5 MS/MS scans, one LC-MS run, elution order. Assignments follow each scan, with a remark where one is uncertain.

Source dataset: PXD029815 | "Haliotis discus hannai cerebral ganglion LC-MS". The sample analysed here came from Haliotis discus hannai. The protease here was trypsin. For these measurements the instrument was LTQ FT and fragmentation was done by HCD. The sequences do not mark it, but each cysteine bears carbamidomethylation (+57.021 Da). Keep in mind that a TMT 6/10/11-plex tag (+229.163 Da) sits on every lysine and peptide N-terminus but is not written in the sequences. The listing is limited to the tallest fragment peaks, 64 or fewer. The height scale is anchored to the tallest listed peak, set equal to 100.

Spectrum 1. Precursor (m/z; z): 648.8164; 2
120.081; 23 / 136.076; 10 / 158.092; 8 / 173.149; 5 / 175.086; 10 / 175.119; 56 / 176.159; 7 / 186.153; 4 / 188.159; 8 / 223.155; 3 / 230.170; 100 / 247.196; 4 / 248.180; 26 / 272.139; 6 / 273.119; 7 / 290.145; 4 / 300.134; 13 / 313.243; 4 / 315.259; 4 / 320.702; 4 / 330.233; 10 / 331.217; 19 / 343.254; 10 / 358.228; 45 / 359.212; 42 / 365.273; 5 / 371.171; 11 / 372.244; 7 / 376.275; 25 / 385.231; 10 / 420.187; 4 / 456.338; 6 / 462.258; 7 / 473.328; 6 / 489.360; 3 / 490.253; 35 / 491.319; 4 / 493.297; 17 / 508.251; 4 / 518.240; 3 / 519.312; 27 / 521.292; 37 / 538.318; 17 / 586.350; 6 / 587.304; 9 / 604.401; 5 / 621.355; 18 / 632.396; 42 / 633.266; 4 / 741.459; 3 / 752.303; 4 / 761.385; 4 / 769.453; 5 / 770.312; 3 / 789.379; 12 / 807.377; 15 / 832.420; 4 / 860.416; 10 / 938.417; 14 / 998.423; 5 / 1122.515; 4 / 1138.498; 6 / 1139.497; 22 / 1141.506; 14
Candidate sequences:
1. EMPW[+15.9949]AFDR (prob. 65%)
2. EMP[+15.9949]WAFDR (prob. 5%)
These differ only in where the modification sits.
Labelled peaks (first sequence):
120.081; 23 = F immonium / 136.076; 10 = n/a / 158.092; 8 = y1-NH3 / 173.149; 5 = n/a / 175.086; 10 = n/a / 175.119; 56 = y1 / 176.159; 7 = n/a / 186.153; 4 = n/a / 188.159; 8 = n/a / 223.155; 3 = n/a / 230.170; 100 = cleaved tag / 247.196; 4 = n/a / 248.180; 26 = n/a / 272.139; 6 = n/a / 273.119; 7 = y2-NH3 / 290.145; 4 = y2 / 300.134; 13 = n/a / 313.243; 4 = n/a / 315.259; 4 = n/a / 320.702; 4 = n/a / 330.233; 10 = n/a / 331.217; 19 = a1 / 343.254; 10 = n/a / 358.228; 45 = n/a / 359.212; 42 = b1 / 365.273; 5 = n/a / 371.171; 11 = internal PW[+15.9949]A / 372.244; 7 = n/a / 376.275; 25 = n/a / 385.231; 10 = n/a / 420.187; 4 = y3-NH3 / 456.338; 6 = n/a / 462.258; 7 = a2 / 473.328; 6 = n/a / 489.360; 3 = n/a / 490.253; 35 = b2 / 491.319; 4 = n/a / 493.297; 17 = n/a / 508.251; 4 = y4 / 518.240; 3 = internal PW[+15.9949]AF / 519.312; 27 = n/a / 521.292; 37 = n/a / 538.318; 17 = n/a / 586.350; 6 = n/a / 587.304; 9 = b3 / 604.401; 5 = n/a / 621.355; 18 = n/a / 632.396; 42 = n/a / 633.266; 4 = internal PW[+15.9949]AFD / 741.459; 3 = n/a / 752.303; 4 = n/a / 761.385; 4 = a4 / 769.453; 5 = n/a / 770.312; 3 = n/a / 789.379; 12 = b4 / 807.377; 15 = y6 / 832.420; 4 = a5 / 860.416; 10 = b5 / 938.417; 14 = y7 / 998.423; 5 = n/a / 1122.515; 4 = b7 / 1138.498; 6 = n/a / 1139.497; 22 = n/a / 1141.506; 14 = n/a

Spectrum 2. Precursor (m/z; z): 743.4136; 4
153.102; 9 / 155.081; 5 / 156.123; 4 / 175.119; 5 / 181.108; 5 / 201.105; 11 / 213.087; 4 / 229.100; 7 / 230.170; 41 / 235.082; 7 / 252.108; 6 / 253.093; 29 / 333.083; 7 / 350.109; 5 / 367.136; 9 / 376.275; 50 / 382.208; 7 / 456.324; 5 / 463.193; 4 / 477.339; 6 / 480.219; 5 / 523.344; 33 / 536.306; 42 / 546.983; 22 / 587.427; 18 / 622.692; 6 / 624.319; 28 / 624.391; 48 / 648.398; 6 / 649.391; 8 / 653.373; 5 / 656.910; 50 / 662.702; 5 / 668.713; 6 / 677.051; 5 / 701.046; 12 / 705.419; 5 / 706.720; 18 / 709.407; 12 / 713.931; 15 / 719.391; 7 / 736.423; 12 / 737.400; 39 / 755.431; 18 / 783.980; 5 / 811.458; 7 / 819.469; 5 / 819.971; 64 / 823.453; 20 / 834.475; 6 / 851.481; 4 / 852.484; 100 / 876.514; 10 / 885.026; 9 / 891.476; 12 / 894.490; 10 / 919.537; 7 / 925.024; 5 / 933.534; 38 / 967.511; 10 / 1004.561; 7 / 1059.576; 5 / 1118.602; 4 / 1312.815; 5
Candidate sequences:
1. KPLRPFDNPDLNHDPMTFK with an M+1 precursor (prob. 99%)
Labelled peaks:
153.102; 9 = n/a / 155.081; 5 = n/a / 156.123; 4 = n/a / 175.119; 5 = n/a / 181.108; 5 = n/a / 201.105; 11 = internal PM-CO / 213.087; 4 = internal PD / 229.100; 7 = internal PM / 230.170; 41 = cleaved tag / 235.082; 7 = n/a / 252.108; 6 = internal NH / 253.093; 29 = internal HD / 333.083; 7 = n/a / 350.109; 5 = n/a / 367.136; 9 = internal NHD / 376.275; 50 = y1 / 382.208; 7 = n/a / 456.324; 5 = n/a / 463.193; 4 = n/a / 477.339; 6 = b4 2+ / 480.219; 5 = internal DLNH / 523.344; 33 = y2 / 536.306; 42 = n/a / 546.983; 22 = b10 3+ / 587.427; 18 = b1 / 622.692; 6 = b12 3+ / 624.319; 28 = n/a / 624.391; 48 = y3 / 648.398; 6 = b7-NH3 2+ / 649.391; 8 = n/a / 653.373; 5 = n/a / 656.910; 50 = b7 2+ / 662.702; 5 = n/a / 668.713; 6 = n/a / 677.051; 5 = n/a / 701.046; 12 = n/a / 705.419; 5 = b8-NH3 2+ / 706.720; 18 = b14 3+ / 709.407; 12 = n/a / 713.931; 15 = b8 2+ / 719.391; 7 = n/a / 736.423; 12 = n/a / 737.400; 39 = n/a / 755.431; 18 = y4 / 783.980; 5 = n/a / 811.458; 7 = b10-NH3 2+ / 819.469; 5 = n/a / 819.971; 64 = b10 2+ / 823.453; 20 = n/a / 834.475; 6 = y5-H2O / 851.481; 4 = n/a / 852.484; 100 = y5 / 876.514; 10 = b11 2+ / 885.026; 9 = n/a / 891.476; 12 = n/a / 894.490; 10 = n/a / 919.537; 7 = n/a / 925.024; 5 = b12-NH3 2+ / 933.534; 38 = b12 2+ / 967.511; 10 = y6 / 1004.561; 7 = n/a / 1059.576; 5 = b14 2+ / 1118.602; 4 = n/a / 1312.815; 5 = b7

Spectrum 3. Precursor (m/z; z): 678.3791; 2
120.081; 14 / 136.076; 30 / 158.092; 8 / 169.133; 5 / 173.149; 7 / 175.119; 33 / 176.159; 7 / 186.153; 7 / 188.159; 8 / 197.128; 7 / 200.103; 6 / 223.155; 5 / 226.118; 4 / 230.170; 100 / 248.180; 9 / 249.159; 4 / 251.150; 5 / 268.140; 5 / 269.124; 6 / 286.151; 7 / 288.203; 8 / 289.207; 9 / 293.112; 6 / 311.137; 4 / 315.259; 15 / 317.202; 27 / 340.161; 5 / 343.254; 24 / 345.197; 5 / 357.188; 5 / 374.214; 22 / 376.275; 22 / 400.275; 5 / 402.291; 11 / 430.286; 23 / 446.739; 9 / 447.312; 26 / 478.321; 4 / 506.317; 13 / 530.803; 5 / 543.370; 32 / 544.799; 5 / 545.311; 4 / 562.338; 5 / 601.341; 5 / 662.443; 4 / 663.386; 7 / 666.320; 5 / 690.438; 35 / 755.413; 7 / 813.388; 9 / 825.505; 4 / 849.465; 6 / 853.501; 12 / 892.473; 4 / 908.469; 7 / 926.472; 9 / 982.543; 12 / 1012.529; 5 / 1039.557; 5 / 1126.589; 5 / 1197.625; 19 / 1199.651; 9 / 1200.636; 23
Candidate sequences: none found

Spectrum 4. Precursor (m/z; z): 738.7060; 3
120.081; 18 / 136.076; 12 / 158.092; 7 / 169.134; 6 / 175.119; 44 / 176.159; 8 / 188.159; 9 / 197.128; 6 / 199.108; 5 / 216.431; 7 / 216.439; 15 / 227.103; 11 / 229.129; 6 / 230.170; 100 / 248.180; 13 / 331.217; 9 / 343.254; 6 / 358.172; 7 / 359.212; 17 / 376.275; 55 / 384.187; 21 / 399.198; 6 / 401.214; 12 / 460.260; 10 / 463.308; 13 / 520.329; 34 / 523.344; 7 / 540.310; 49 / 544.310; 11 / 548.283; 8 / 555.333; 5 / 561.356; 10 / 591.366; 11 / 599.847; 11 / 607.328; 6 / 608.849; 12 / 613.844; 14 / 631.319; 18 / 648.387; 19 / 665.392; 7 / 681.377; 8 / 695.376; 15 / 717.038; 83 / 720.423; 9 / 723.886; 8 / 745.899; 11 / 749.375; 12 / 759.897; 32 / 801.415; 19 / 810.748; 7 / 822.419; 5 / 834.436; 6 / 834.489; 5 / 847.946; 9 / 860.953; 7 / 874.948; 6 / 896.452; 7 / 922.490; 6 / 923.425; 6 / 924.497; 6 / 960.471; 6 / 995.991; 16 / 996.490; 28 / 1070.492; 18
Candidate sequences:
1. ETFKDFYEM[+15.9949]FPER with an M+1 precursor (prob. 99%)
Labelled peaks:
120.081; 18 = F immonium / 136.076; 12 = Y immonium / 158.092; 7 = y1-NH3 / 169.134; 6 = n/a / 175.119; 44 = y1 / 176.159; 8 = n/a / 188.159; 9 = n/a / 197.128; 6 = n/a / 199.108; 5 = n/a / 216.431; 7 = n/a / 216.439; 15 = n/a / 227.103; 11 = n/a / 229.129; 6 = n/a / 230.170; 100 = cleaved tag / 248.180; 13 = n/a / 331.217; 9 = a1 / 343.254; 6 = n/a / 358.172; 7 = n/a / 359.212; 17 = b1 / 376.275; 55 = n/a / 384.187; 21 = y3-NH3 / 399.198; 6 = n/a / 401.214; 12 = y3 / 460.260; 10 = b2 / 463.308; 13 = n/a / 520.329; 34 = n/a / 523.344; 7 = n/a / 540.310; 49 = b5 2+ / 544.310; 11 = n/a / 548.283; 8 = y4 / 555.333; 5 = n/a / 561.356; 10 = n/a / 591.366; 11 = n/a / 599.847; 11 = n/a / 607.328; 6 = b3 / 608.849; 12 = n/a / 613.844; 14 = b6 2+ / 631.319; 18 = y5-CH4SO / 648.387; 19 = n/a / 665.392; 7 = n/a / 681.377; 8 = n/a / 695.376; 15 = b7 2+ / 717.038; 83 = parent-CH4SO 3+ / 720.423; 9 = n/a / 723.886; 8 = n/a / 745.899; 11 = n/a / 749.375; 12 = n/a / 759.897; 32 = b8 2+ / 801.415; 19 = n/a / 810.748; 7 = n/a / 822.419; 5 = n/a / 834.436; 6 = n/a / 834.489; 5 = n/a / 847.946; 9 = n/a / 860.953; 7 = n/a / 874.948; 6 = n/a / 896.452; 7 = n/a / 922.490; 6 = n/a / 923.425; 6 = y7-CH4SO / 924.497; 6 = n/a / 960.471; 6 = n/a / 995.991; 16 = n/a / 996.490; 28 = n/a / 1070.492; 18 = y8-CH4SO

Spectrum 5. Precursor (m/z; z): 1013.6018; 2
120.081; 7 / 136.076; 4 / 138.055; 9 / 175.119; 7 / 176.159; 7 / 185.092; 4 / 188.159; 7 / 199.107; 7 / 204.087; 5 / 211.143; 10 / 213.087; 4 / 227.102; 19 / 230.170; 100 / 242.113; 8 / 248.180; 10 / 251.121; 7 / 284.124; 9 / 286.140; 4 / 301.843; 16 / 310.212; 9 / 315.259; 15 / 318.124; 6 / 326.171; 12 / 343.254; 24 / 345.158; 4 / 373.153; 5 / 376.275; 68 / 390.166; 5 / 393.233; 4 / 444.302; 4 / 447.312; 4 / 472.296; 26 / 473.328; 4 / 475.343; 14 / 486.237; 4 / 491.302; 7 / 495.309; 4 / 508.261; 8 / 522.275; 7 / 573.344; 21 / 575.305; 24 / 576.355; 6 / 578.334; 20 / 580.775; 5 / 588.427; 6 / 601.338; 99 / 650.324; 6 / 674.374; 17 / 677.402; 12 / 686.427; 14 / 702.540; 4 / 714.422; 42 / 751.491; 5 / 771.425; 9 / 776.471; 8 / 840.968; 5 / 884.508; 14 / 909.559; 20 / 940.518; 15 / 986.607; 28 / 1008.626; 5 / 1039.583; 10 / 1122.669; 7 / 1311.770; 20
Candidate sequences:
1. IEEIPEVPLVVSDK with an M+1 precursor (prob. 99%)
Labelled peaks:
120.081; 7 = n/a / 136.076; 4 = n/a / 138.055; 9 = n/a / 175.119; 7 = n/a / 176.159; 7 = n/a / 185.092; 4 = n/a / 188.159; 7 = n/a / 199.107; 7 = internal PE-CO / 204.087; 5 = n/a / 211.143; 10 = internal IP / 213.087; 4 = n/a / 227.102; 19 = internal PE / 230.170; 100 = cleaved tag / 242.113; 8 = n/a / 248.180; 10 = n/a / 251.121; 7 = n/a / 284.124; 9 = n/a / 286.140; 4 = n/a / 301.843; 16 = n/a / 310.212; 9 = internal VPL / 315.259; 15 = a1 / 318.124; 6 = n/a / 326.171; 12 = internal PEV / 343.254; 24 = b1 / 345.158; 4 = n/a / 373.153; 5 = n/a / 376.275; 68 = y1 / 390.166; 5 = n/a / 393.233; 4 = n/a / 444.302; 4 = a2 / 447.312; 4 = n/a / 472.296; 26 = b2 / 473.328; 4 = n/a / 475.343; 14 = n/a / 486.237; 4 = n/a / 491.302; 7 = y2 / 495.309; 4 = n/a / 508.261; 8 = n/a / 522.275; 7 = n/a / 573.344; 21 = a3 / 575.305; 24 = n/a / 576.355; 6 = n/a / 578.334; 20 = y3 / 580.775; 5 = n/a / 588.427; 6 = n/a / 601.338; 99 = b3 / 650.324; 6 = n/a / 674.374; 17 = n/a / 677.402; 12 = y4 / 686.427; 14 = a4 / 702.540; 4 = n/a / 714.422; 42 = b4 / 751.491; 5 = n/a / 771.425; 9 = n/a / 776.471; 8 = y5 / 840.968; 5 = n/a / 884.508; 14 = n/a / 909.559; 20 = n/a / 940.518; 15 = b6 / 986.607; 28 = y7 / 1008.626; 5 = n/a / 1039.583; 10 = b7 / 1122.669; 7 = n/a / 1311.770; 20 = y10